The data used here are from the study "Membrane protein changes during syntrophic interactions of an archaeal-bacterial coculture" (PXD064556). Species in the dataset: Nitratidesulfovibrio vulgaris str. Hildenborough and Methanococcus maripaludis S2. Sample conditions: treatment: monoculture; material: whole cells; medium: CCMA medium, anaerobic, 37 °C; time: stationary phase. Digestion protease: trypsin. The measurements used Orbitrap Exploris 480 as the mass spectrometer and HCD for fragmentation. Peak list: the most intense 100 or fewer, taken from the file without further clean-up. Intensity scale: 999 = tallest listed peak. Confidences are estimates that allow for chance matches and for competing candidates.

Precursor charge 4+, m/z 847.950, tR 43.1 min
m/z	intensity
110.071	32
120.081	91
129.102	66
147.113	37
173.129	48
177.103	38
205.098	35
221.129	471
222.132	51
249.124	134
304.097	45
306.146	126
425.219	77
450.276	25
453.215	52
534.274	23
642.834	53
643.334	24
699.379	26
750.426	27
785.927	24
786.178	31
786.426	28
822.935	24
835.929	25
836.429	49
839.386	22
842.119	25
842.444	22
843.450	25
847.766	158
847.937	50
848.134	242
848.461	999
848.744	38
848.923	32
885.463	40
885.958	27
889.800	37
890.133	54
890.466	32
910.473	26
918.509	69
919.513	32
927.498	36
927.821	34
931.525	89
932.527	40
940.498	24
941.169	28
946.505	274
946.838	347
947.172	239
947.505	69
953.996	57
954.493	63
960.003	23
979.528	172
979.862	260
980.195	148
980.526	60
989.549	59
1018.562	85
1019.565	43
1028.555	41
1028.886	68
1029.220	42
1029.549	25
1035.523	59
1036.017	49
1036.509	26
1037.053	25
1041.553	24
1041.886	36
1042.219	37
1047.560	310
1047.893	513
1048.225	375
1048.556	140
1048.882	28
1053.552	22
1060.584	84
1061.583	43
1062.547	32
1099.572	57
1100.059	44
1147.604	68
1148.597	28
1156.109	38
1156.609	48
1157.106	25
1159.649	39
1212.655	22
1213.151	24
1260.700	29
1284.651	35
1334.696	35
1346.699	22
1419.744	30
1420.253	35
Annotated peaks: y1 = 147.113, y4 = 450.276, y9 = 931.525, y10 = 1018.562, y11 = 1147.604, y12 = 1284.651, y12++ = 642.834, y13++ = 699.379, y16++ = 835.929, y17++ = 885.463, y18++ = 953.996, y19++ = 1035.523, y20++ = 1099.572, y21++ = 1156.109, y22++ = 1212.655, y24+++ = 889.800, y25+++ = 927.498, y26+++ = 946.505, y27+++ = 979.528, y28+++ = 1028.555, y29+++ = 1047.560, b2 = 249.124, b3 = 306.146, b4 = 453.215, b8 = 836.429, y1-H2O = 129.102, b5-H2O = 534.274, a2 = 221.129, a4 = 425.219, precursor-H2O++++ = 843.450, FG-CO internal = 177.103, FG internal = 205.098, imm H = 110.071, imm F = 120.081, a2 13C = 222.132, y12++ 13C = 643.334, y17++ 13C = 885.958, y24+++ 13C = 890.133, y24+++ 13C2 = 890.466, y9 13C = 932.527, y26+++ 13C = 946.838, y26+++ 13C2 = 947.172, y26+++ 13C3 = 947.505, y18++ 13C = 954.493, y27+++ 13C = 979.862, y27+++ 13C2 = 980.195, y27+++ 13C3 = 980.526, y10 13C = 1019.565, y28+++ 13C = 1028.886, y28+++ 13C2 = 1029.220, y28+++ 13C3 = 1029.549, y19++ 13C = 1036.017, y29+++ 13C = 1047.893, y29+++ 13C2 = 1048.225, y29+++ 13C3 = 1048.556, y11 13C = 1148.597, y21++ 13C = 1156.609, y21++ 13C2 = 1157.106, y22++ 13C = 1213.151
Ranking: {"TFGFVGLNELLKYHVGSELHESPEALAFGVK": "confident"}
Molecular formula: C158H238N38O45 | Backbone bonds with an ion: 21 of 30 | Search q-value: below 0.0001 | Taxon: Methanococcus maripaludis | Precursor neutral mass: 3387.771 Da
Probably mixed in: DMGMTVAAGMAIQVTAK [z=2] - b3 = 304.097, y9 = 918.509, y10 = 989.549, y11 = 1060.584, y12 = 1159.649, y13 = 1260.700